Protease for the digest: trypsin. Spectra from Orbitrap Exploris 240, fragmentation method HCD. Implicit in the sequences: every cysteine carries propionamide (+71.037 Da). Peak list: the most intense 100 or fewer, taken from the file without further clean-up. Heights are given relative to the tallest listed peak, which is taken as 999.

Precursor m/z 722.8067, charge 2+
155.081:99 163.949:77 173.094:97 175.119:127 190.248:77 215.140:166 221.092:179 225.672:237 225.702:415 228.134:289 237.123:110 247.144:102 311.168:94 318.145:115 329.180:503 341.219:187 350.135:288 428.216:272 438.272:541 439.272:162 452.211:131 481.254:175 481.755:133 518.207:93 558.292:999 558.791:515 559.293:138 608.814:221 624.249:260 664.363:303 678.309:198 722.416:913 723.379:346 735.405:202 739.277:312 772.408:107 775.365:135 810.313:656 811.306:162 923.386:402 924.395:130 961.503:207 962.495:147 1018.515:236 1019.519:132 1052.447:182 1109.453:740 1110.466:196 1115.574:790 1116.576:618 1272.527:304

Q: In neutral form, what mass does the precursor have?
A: 1443.599 Da, calculated as (m/z − 1.00728) × 2.

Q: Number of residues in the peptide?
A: 12 residues long.

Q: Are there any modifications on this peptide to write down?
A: No.

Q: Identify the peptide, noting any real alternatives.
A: ATYGELADCCEK (prob. 99%)

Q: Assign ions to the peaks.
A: [(624.249, "y4"), (739.277, "y5"), (810.313, "y6"), (923.386, "y7"), (1052.447, "y8"), (1109.453, "y9"), (1272.527, "y10"), (173.094, "b2"), (518.207, "y8-NH3 2+"), (155.081, "b2-H2O"), (318.145, "b3-H2O"), (350.135, "int YGE"), (924.395, "y7 iso1"), (1110.466, "y9 iso1")]

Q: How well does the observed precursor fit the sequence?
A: Expected m/z 722.8078; deviation -1.5 ppm.

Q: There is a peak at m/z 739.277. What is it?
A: At m/z 739.277: y5, corresponding to the last 5 residues (DCCEK), charge 1+.

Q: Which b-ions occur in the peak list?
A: b2.